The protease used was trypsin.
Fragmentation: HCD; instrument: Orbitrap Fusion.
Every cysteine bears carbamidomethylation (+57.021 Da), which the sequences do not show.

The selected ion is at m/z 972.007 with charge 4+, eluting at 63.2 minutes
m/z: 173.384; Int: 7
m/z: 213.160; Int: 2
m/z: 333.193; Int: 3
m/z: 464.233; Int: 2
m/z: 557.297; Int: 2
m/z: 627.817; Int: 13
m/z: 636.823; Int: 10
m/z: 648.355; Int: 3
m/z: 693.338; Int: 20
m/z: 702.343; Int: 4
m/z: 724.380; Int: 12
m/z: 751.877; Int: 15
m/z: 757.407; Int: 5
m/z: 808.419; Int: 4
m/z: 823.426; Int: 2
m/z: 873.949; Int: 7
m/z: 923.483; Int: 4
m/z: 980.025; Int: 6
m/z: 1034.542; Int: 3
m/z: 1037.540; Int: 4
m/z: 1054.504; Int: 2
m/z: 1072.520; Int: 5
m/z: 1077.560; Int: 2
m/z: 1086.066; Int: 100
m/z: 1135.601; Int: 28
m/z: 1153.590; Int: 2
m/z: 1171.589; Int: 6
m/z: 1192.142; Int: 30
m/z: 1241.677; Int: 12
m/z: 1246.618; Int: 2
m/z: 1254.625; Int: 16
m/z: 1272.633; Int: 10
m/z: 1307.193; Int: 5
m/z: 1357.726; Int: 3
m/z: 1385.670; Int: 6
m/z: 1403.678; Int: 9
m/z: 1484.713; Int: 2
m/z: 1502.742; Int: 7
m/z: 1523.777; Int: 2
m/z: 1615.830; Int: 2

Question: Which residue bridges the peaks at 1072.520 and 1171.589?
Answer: Delta = 99.069; match: valine (V) (residue mass 99.068).

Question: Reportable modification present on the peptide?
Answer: Yes. To report: deamidation on N4.

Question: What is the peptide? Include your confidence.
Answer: TGIN[+0.9840]GLSIADEVTMVIVPDLVTAATRPDGTIDLAMWK
Confidence in the match: strong, 90%
Could also be: none

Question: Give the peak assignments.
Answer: internal VI = 213.160 | y2 = 333.193 | y3 = 464.233 | b6 = 557.297 | y5 = 648.355 | y20(3+) = 724.380 | b8 = 757.407 | y15(2+) = 823.426 | y16(2+) = 873.949 | y17(2+) = 923.483 | y18(2+) = 980.025 | y9 = 1034.542 | y19(2+) = 1037.540 | b11-H2O = 1054.504 | b11 = 1072.520 | y20-NH3(2+) = 1077.560 | y20(2+) = 1086.066 | y21(2+) = 1135.601 | b12 = 1171.589 | y22(2+) = 1192.142 | y23(2+) = 1241.677 | y11 = 1246.618 | b13-H2O = 1254.625 | b13 = 1272.633 | y24(2+) = 1307.193 | y25(2+) = 1357.726 | b14-H2O = 1385.670 | b14 = 1403.678 | b15 = 1502.742 | b16 = 1615.830

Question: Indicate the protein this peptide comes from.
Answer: Phage tail sheath protein (FEAC_28460, A0A0D8FR14), residues 232 to 268.

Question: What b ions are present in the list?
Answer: b6, b8, b11, b12, b13, b14, b15 and b16.

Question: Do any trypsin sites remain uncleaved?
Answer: Zero missed sites.